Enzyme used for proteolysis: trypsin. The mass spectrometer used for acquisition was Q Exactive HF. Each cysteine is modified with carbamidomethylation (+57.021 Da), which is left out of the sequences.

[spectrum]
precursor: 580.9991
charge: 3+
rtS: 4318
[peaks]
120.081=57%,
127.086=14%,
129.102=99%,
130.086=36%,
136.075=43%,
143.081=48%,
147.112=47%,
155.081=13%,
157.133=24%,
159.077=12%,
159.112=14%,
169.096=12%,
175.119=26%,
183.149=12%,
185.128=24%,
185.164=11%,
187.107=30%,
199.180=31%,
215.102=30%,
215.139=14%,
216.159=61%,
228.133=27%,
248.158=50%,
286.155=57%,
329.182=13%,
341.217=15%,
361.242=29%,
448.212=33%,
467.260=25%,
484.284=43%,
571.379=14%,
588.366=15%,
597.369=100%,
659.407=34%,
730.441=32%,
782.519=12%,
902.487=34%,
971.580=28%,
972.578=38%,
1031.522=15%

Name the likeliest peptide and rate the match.
KQINLLEGDAANILTK (very strong, 99%)

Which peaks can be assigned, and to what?
m/z 597.369: b5
m/z 129.102: y1-H2O
m/z 120.081: b2-H2O 2+
m/z 248.158: y2
m/z 143.081: internal AA
m/z 147.112: y1
m/z 484.284: b4
m/z 130.086: y1-NH3
m/z 902.487: y9
m/z 659.407: y6
m/z 730.441: y7
m/z 361.242: y3
m/z 228.133: internal IN
m/z 467.260: b4-NH3
m/z 341.217: internal INL
m/z 1031.522: y10
m/z 588.366: y5
m/z 215.139: internal LT

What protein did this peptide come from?
tRNA 5-hydroxyuridine methyltransferase (trmR, A0AAX1K693), residues 119 to 134.

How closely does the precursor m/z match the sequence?
We calculate m/z 581.0000, so the error is -1.5 ppm.